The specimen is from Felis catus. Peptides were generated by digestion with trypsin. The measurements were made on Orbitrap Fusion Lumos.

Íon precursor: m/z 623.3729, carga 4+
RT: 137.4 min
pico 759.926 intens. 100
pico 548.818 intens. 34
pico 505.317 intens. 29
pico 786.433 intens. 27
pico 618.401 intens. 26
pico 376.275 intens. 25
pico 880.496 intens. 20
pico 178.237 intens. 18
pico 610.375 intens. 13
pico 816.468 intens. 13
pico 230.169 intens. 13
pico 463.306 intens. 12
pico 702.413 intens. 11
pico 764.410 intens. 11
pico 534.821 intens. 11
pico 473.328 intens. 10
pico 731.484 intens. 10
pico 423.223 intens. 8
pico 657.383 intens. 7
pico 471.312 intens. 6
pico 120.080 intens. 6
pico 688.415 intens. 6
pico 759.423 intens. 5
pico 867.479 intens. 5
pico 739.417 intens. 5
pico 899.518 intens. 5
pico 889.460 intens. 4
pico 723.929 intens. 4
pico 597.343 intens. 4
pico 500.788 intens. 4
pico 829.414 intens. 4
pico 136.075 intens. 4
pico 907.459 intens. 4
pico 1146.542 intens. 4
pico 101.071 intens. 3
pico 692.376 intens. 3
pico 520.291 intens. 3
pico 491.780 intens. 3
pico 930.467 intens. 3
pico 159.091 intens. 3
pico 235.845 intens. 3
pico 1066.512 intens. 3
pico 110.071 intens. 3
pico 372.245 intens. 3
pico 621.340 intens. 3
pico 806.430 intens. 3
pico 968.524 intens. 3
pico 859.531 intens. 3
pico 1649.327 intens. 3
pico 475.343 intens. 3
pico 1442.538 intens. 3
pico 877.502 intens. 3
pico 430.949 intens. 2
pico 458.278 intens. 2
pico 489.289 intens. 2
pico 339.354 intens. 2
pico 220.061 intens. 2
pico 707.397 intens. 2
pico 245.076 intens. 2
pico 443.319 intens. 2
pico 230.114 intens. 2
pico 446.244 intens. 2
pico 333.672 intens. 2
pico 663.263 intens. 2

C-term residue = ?
K, lysine.

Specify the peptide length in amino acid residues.
Its length is 19 residues.

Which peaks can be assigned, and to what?
immonium Q = 101.071 | cleaved tag = 230.169 | y1 = 376.275 | int PPLD = 423.223 | b2 = 458.278 | y2 = 505.317 | b9^2 = 548.818 | b10^2 = 597.343 | y3 = 618.401 | b12^2 = 702.413 | y4 = 731.484 | b13^2 = 759.926 | b14^2 = 816.468 | b15^2 = 880.496

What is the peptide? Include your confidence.
#1 (tmt)-VEGRPGASLPPLDLQLLEK(tmt) (0.99)

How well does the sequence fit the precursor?
Since the calculated m/z is 623.3729, the error works out to +0.1 ppm.

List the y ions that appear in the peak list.
y1, y2, y3 and y4.

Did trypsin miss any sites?
The peptide contains none.